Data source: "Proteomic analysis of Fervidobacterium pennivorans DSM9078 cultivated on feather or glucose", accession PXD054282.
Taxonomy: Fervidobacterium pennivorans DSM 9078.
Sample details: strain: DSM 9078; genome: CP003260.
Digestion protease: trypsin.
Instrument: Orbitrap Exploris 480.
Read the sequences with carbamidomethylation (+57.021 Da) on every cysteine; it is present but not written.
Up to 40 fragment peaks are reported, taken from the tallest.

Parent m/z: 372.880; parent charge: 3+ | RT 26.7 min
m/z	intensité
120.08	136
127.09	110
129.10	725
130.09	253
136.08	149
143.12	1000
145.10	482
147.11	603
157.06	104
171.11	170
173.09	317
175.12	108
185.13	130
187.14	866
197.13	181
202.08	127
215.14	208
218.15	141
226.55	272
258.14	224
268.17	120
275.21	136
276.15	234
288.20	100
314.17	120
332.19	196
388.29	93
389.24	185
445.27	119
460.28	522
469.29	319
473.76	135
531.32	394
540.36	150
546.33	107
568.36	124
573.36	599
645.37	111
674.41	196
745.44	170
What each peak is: 129.10 is y1-H2O+ | 130.09 is y1-NH3+ | 143.12 is a2+ | 147.11 is y1+ | 171.11 is b2+ | 258.14 is b3+ | 275.21 is y2+ | 388.29 is y3+ | 473.76 is y8++ | 745.44 is y6+
Candidate sequences:
  GLSNDEILKK (confidence 99%)
PTMs: none
Elemental formula: C48H85N13O17
Calculated monoisotopic mass: 1115.6186 Da
Bonds covered: 6 of 9